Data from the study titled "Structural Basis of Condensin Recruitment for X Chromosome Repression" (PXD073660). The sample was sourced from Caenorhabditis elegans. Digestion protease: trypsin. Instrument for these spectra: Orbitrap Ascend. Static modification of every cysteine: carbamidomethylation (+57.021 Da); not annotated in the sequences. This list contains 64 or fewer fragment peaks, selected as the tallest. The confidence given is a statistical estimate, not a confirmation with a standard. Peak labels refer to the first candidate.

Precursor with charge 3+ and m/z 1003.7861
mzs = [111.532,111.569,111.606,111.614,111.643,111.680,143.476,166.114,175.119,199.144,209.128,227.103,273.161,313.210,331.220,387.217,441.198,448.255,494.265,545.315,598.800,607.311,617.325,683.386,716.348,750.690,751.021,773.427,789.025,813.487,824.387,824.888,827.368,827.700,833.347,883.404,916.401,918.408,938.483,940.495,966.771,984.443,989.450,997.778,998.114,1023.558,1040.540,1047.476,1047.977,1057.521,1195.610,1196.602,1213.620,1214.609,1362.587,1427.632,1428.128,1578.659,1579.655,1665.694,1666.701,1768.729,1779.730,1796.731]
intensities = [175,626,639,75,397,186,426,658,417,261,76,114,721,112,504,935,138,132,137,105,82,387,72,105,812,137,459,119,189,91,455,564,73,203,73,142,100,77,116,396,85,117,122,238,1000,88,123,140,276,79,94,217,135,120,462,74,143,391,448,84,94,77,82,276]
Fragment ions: no assignments
Likeliest peptide: none found